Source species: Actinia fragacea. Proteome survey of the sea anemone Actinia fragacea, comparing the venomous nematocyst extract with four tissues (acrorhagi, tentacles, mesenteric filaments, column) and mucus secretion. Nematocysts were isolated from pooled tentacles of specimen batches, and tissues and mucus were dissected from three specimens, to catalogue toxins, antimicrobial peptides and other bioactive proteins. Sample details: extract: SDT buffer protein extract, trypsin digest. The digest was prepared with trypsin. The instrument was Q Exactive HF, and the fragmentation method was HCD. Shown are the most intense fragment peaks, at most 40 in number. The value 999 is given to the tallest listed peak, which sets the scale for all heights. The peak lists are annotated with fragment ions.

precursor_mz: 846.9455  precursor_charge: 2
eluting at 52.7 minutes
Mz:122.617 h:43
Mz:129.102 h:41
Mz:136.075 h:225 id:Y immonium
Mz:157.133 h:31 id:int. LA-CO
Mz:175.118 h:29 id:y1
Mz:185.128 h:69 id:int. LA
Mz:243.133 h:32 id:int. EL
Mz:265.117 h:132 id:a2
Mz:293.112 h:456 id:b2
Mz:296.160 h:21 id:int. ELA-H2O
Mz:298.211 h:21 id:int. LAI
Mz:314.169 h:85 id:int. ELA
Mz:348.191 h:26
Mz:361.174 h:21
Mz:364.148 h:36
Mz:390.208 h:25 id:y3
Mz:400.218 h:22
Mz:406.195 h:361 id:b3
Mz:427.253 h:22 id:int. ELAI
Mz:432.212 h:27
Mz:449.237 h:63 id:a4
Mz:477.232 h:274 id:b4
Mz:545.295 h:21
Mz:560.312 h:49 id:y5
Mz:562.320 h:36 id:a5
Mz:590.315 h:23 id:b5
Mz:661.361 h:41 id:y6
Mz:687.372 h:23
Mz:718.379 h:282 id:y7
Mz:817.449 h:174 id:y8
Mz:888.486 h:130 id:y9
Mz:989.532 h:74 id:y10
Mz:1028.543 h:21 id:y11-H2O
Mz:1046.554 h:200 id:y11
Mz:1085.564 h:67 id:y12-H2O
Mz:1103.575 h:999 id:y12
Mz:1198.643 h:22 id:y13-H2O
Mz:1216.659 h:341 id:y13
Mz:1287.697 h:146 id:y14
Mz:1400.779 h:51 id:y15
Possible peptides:
1) YELAIGGTAVGTGLNTR (99%)
Error: -4.6 ppm | Explained intensity: 95% | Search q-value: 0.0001 | Protein match: fumarate hydratase (LOC116294387, A0A6P8HN98) | Protein positions: 258-274 | Precursor neutral mass: 1691.876 Da | Specificity: one end was not made by the enzyme